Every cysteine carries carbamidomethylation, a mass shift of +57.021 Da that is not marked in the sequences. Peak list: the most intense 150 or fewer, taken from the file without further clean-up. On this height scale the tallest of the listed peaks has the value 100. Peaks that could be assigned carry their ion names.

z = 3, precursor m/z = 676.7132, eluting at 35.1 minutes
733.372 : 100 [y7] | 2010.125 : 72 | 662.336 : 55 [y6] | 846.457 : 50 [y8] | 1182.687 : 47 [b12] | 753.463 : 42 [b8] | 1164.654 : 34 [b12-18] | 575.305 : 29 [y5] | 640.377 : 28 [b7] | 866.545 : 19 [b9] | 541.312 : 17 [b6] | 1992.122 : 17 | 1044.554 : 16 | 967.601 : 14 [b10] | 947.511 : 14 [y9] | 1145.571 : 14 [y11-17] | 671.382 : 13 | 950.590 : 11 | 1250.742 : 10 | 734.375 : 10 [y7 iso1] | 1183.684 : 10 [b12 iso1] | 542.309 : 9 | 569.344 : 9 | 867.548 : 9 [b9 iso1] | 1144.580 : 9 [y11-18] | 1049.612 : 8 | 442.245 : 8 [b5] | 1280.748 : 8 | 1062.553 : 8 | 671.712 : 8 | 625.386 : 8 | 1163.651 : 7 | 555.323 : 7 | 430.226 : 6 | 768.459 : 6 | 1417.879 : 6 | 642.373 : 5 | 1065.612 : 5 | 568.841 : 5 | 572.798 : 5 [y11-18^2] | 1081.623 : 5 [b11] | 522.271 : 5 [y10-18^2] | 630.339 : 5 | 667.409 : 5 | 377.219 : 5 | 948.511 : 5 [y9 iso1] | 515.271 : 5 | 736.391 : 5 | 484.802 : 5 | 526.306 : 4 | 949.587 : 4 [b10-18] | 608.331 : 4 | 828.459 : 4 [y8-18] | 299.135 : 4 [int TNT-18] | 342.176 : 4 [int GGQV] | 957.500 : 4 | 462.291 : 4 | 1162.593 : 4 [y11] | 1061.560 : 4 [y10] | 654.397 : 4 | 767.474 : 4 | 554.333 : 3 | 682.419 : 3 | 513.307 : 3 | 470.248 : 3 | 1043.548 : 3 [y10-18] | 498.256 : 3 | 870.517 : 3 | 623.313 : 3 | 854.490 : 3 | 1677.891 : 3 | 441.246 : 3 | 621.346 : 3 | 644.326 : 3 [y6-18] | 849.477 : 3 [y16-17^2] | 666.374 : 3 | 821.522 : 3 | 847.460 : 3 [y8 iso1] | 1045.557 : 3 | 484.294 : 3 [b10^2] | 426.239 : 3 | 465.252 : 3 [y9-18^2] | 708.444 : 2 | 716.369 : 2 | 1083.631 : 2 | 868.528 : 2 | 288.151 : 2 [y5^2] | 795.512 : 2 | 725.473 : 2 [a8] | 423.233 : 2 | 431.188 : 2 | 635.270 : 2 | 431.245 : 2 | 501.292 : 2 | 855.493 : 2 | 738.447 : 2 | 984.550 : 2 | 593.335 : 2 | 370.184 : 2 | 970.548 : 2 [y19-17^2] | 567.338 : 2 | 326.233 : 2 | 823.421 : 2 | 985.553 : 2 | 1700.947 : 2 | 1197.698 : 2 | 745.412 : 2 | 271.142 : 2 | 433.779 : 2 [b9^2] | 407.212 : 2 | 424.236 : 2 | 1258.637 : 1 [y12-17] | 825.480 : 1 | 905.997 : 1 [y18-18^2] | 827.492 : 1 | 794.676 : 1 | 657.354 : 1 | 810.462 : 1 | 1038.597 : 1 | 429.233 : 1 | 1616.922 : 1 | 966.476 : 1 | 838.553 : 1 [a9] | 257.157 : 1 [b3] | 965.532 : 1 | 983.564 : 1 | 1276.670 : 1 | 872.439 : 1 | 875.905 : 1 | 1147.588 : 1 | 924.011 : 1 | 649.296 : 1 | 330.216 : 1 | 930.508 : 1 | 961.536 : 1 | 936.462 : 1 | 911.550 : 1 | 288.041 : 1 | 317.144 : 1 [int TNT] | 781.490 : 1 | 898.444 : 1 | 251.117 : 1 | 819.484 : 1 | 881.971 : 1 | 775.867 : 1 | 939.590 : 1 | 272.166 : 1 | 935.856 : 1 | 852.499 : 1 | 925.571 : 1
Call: AKGGQVVLLTNTLASPTTEK
Match confidence: 99%
Molecular formula: C88H154N24O30 | Calculated mass: 2027.1263 Da | Precursor mass error: -4.2 ppm | Cleavages seen: 12 of 19 | Source protein: 4Fe-4S ferredoxin, iron-sulfur binding domain protein (Fjoh_1635, A5FJF2) | Location: 177-196 | Neutral mass: 2027.118 Da | Residues whose order the peaks leave open: A1-G3, G4-Q5, P16-K20

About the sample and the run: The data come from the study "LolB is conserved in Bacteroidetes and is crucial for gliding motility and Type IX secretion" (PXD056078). The sample analysed here came from Flavobacterium johnsoniae. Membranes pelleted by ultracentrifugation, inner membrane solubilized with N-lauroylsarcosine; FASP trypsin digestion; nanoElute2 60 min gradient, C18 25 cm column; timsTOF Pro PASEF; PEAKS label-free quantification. Proteins were subjected to digestion with trypsin. Note that the instrument was timsTOF Pro.